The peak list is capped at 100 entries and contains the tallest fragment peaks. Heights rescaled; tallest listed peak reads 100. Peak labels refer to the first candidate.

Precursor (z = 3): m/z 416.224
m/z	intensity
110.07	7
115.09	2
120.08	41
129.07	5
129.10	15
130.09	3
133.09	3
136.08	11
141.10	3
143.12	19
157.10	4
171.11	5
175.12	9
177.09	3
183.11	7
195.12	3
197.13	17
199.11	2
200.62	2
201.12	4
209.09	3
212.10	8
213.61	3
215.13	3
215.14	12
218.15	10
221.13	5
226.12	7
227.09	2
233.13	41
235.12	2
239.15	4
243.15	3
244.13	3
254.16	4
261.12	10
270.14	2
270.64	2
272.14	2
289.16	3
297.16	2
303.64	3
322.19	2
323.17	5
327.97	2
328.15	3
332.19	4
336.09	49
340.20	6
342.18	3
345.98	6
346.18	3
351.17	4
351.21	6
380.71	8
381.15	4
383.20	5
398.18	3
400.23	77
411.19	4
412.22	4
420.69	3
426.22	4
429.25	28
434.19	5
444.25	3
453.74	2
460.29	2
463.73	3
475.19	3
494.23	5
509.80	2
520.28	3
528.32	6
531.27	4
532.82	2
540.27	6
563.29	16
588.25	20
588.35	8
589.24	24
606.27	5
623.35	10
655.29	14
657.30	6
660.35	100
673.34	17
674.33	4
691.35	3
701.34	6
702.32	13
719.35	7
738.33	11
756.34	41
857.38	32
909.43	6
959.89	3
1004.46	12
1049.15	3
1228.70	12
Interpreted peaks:
| m/z | ion |
|---|---|
| 429.25 | y4 |
| 589.24 | b5-NH3 |
| 588.25 | b5-H2O |
| 702.32 | b6-NH3 |
| 218.15 | y2 |
| 110.07 | immonium H |
| 719.35 | b6 |
| 226.12 | b2 |
| 701.34 | b6-H2O |
| 528.32 | y5 |
| 606.27 | b5 |
| 332.19 | y3 |
| 201.12 | y2-NH3 |
| 412.22 | y4-NH3 |
| 351.17 | b6-H2O++ |
| 475.19 | b4-NH3 |
| 691.35 | a6 |
| 209.09 | b2-NH3 |
| 303.64 | b5++ |
| 215.13 | y4++ |
Assignment: QPHENIVPNKA
ID confidence: 99%
Runners-up: n/a
Modified residues: none
Elemental formula: C54H87N17O17
Bonds covered: 6 of 10
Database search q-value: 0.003
Protein: Zinc finger E-box-binding homeobox 2 (ZEB2, O60315)
Protein's organism: Homo sapiens
Precursor neutral mass: 1245.650 Da
Residues the ladder does not order: Q1-P2, H3-N5, K10-A11
Probable second peptide in the scan: EIFTTDNHNR (3+), giving y1 175.12, y2 289.16, y3 426.22, y4 540.27, y5 655.29, y6 756.34, y7 857.38, y8 1004.46

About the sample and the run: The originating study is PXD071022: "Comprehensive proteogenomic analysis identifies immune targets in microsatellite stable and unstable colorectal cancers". organism=Homo sapiens. Sample details: material: primary tumor tissue (colon); clinical group: colorectal adenocarcinoma; extract: HLA class I peptides (W6/32 immunoprecipitation). The samples were not digested with a protease. Tandem mass spectra were obtained on Orbitrap Ascend.